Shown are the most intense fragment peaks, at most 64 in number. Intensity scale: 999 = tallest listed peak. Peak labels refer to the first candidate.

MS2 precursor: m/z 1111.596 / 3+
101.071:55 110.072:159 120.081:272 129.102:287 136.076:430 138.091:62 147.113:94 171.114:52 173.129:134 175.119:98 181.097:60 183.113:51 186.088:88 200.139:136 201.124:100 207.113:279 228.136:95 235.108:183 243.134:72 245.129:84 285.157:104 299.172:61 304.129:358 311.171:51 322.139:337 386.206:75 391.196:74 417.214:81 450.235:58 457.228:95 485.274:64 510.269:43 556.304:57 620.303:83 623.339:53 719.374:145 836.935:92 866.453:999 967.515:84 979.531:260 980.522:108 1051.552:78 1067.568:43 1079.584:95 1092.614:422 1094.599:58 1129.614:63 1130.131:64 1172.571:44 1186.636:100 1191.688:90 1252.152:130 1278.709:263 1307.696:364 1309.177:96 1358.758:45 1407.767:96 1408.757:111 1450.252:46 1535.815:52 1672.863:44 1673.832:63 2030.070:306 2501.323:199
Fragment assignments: 866.453 (y(7)); 136.076 (imm(Y)); 1092.614 (y(9)); 1307.696 (y(22)^2); 304.129 (b(3)-18); 322.139 (b(3)); 2030.070 (y(17)); 207.113 (a(2)); 120.081 (imm(F)); 1278.709 (y(11)); 979.531 (y(8)); 2501.323 (y(21)); 235.108 (b(2)); 110.072 (imm(H)); 719.374 (b(7)); 173.129 (int(SL-28)); 1186.636 (y(20)^2); 201.124 (int(SL)); 175.119 (y(1)); 1407.767 (y(12)); 1079.584 (y(18)^2); 457.228 (int(VIED)); 836.935 (y(14)^2); 1191.688 (y(10)); 186.088 (int(GQ)); 245.129 (int(PF)); 620.303 (b(6)); 417.214 (b(4)-18); 243.134 (int(IE)); 299.172 (int(LGQ)); 101.071 (imm(Q)); 1535.815 (y(13)); 183.113 (int(SL-18)); 1672.863 (y(14))
Hits:
- AYSLGQVIEDVKPFIHQESVIIPFLNGYR (confident, 99%)
Mods: none
Chemical formula: C156H238N38O43
Monoisotopic mass: 3331.7605 Da
Share of listed intensity explained: 73%
Backbone bonds with an ion: 17 of 28
Source protein: Uncharacterized oxidoreductase YkpB (ykpB, O31717)
Position in protein: 76-104
Organism: Bacillus subtilis
Precursor neutral mass: 3331.766 Da

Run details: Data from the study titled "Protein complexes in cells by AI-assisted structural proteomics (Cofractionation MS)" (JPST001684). This sample is of Bacillus subtilis subsp. subtilis str. 168 origin. Digestion: trypsin. Note that the instrument was Q Exactive.